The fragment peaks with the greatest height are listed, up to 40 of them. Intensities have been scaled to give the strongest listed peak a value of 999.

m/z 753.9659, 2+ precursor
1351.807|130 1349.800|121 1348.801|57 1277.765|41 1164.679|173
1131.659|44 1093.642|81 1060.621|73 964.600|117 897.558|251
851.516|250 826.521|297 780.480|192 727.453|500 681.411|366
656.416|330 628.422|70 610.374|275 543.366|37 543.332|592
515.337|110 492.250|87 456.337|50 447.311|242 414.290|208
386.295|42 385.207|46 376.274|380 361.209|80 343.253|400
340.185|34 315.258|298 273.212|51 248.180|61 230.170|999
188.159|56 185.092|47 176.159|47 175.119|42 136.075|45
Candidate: [TMT6plex]-IAEIAVAYAK[TMT6plex] (confident, 99%)
Mods: a TMT 6/10/11-plex tag on the N-terminus and a TMT 6/10/11-plex tag on K10
Monoisotopic mass: 1505.9223 Da
Precursor mass error: -3.4 ppm
Share of listed intensity explained: 87%
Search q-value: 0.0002
Species: Drosophila melanogaster
Neutral mass: 1505.917 Da
Order not fixed by the main ion series: none
Interpreted peaks:
1351.807|130(?) 1349.800|121(?) 1348.801|57(?) 1277.765|41(?) 1164.679|173(y9)
1131.659|44(b9) 1093.642|81(y8) 1060.621|73(b8) 964.600|117(y7) 897.558|251(b7)
851.516|250(y6) 826.521|297(b6) 780.480|192(y5) 727.453|500(b5) 681.411|366(y4)
656.416|330(b4) 628.422|70(a4) 610.374|275(y3) 543.366|37(?) 543.332|592(b3)
515.337|110(a3) 492.250|87(?) 456.337|50(?) 447.311|242(y2) 414.290|208(b2)
386.295|42(a2) 385.207|46(int. AEIA) 376.274|380(y1) 361.209|80(?) 343.253|400(b1)
340.185|34(?) 315.258|298(a1) 273.212|51(?) 248.180|61(?) 230.170|999(cleaved tag)
188.159|56(?) 185.092|47(?) 176.159|47(?) 175.119|42(?) 136.075|45(imm. Y)

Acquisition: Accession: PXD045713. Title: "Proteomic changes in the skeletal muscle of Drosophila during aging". Taxonomy: Drosophila melanogaster. Sample conditions: run type: fraction series; strain: w1118; material: thorax (skeletal muscle), male; mixed conditions: age 1 week and 8 weeks; fraction: 5. The proteins underwent trypsin digestion. The peptide ions were fragmented by HCD; the mass spectrometer was Orbitrap Fusion.